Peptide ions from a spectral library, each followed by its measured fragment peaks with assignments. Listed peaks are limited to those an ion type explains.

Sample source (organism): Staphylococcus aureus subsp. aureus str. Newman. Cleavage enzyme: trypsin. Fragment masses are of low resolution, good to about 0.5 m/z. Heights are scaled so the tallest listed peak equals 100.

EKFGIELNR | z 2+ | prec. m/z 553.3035
240.1  4.0% (b2-H2O)
402.3  2.2% (y3)
405.3  2.9% (b3)
489.0  3.2% (y8(2+))
531.2  9.3% (y4)
532.2  4.0% (y4 iso1)
544.5  100.0% (p-H2O(2+))
644.4  2.8% (y5)
701.5  8.1% (y6)
702.6  3.7% (y6 iso1)
800.5  1.8% (b7-NH3)
848.5  13.3% (y7)
849.7  6.3% (y7 iso1)
P(correct): 99%

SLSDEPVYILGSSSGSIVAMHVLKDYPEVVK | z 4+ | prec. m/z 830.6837
772.9  2.7% (y22(3+))
814.6  5.5% (y14(2+))
865.0  4.5% (y24(3+))
873.4  3.2% (b8-H2O)
930.6  64.0% (y26(3+))
943.5  12.1% (y17(2+))
973.7  9.2% (y27(3+))
986.6  10.2% (y18(2+) or b9-H2O)
1011.9  12.9% (y28(3+))
1030.3  8.0% (y19(2+))
1041.0  100.0% (y29(3+))
1073.9  9.6% (y20(2+))
1093.1  2.6% (y21-H2O(2+))
1102.4  38.1% (y21(2+))
1159.1  14.7% (y22(2+))
1215.4  5.7% (y23(2+))
P(correct): 99%